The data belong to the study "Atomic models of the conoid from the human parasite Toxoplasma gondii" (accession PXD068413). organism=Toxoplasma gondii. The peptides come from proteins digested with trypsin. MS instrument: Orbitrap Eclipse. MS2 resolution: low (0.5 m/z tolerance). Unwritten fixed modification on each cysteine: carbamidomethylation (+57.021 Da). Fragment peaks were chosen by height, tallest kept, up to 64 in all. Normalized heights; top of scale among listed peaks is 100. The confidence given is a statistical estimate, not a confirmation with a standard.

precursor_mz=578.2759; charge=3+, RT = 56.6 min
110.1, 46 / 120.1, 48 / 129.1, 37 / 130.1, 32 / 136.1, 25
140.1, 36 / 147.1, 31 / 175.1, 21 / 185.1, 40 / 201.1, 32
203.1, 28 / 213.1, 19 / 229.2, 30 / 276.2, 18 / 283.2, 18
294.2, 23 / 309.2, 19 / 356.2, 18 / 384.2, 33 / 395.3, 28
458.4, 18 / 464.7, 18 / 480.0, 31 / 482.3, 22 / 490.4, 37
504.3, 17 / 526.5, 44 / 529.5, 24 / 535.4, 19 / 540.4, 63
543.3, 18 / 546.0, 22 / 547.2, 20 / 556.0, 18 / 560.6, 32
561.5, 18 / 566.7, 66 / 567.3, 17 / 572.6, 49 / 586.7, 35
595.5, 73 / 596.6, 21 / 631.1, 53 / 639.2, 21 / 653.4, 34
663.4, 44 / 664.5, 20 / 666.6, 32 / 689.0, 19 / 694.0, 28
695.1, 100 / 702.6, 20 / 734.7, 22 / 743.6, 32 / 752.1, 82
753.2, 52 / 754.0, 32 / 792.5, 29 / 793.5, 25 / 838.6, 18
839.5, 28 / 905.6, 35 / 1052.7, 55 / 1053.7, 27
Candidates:
1. ETNGAAHFLEHMTFK: 0.99
Mods: none
Formula: C77H113N21O23S
Intensity explained: 43%
Cleavages seen: 13 of 14
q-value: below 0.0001
Protein match: Peptidase M16 family potein, putative (TGME49_236210, A0A125YS93)
Position in protein: 107-121
Observed mass: 1731.806 Da
Assignments: 147.1 = y(1), 294.2 = y(2), 395.3 = y(3), 526.5 = y(4), 663.4 = y(5), 792.5 = y(6), 905.6 = y(7), 1052.7 = y(8), 595.5 = y(9)(2+), 631.1 = y(10)(2+), 666.6 = y(11)(2+), 695.1 = y(12)(2+), 752.1 = y(13)(2+), 276.2 = y(2)-H2O, 213.1 = b(2)-H2O, 203.1 = a(2), 572.6 = precursor-H2O(3+), 110.1 = imm(H), 120.1 = imm(F), 664.5 = y(5) M+1, 1053.7 = y(8) M+1